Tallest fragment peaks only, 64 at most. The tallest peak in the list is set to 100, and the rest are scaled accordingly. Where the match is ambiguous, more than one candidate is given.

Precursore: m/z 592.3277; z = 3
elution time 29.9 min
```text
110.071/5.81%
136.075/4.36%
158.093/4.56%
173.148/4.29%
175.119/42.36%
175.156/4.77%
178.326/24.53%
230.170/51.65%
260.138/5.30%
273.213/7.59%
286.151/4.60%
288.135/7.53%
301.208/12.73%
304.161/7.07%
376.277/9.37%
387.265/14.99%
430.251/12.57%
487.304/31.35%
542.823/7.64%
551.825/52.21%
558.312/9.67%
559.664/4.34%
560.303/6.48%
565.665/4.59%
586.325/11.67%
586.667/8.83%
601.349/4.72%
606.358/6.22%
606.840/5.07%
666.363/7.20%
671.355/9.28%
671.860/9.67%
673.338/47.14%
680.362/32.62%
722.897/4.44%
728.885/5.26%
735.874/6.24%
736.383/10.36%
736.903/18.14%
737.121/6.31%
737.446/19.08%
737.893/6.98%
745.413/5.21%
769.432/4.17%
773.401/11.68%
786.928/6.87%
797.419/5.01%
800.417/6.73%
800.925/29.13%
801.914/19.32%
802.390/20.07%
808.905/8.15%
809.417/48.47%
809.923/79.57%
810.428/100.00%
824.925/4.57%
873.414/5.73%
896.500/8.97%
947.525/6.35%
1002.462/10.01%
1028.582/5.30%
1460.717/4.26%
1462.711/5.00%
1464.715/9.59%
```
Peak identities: 158.093 y1-NH3 | 175.119 y1 | 230.170 cleaved tag | 273.213 a1 | 286.151 y2-NH3 | 301.208 b1 | 387.265 y4^2 | 430.251 b2 | 487.304 y6^2 | 542.823 y7-H2O^2 | 551.825 y7^2 | 558.312 b3 | 586.325 precursor-H2O^3 | 671.355 b8-H2O^2 | 671.860 b8-NH3^2 | 673.338 b4 | 680.362 b8^2 | 728.885 y10-H2O^2 | 736.903 b9^2 | 737.893 y10^2 | 800.925 b10^2 | 802.390 b5 | 873.414 b6 | 1002.462 b7
Likeliest peptide: (tmt)-AEQDEAEK(tmt)LQR
Conf.: 99%
Modified residues: a TMT 6/10/11-plex tag on the N-terminus and a TMT 6/10/11-plex tag on K8 | Chemical formula: C69[13C]8H129N19[15N]2O26 | Error: -0.8 ppm | Cleavages seen: 10 of 10 | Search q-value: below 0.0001 | From protein: Ribosome biogenesis regulatory protein homolog (RRS1, Q15050) | Position in protein: 13-23 | Organism: Homo sapiens | Observed mass: 1773.961 Da

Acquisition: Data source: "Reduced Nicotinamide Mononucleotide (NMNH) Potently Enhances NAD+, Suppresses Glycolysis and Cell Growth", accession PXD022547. Source species: Homo sapiens. Experimental condition: material: cultured cells. Cleavage enzyme: trypsin. The measurements used Orbitrap Fusion Lumos as the mass spectrometer and HCD for fragmentation.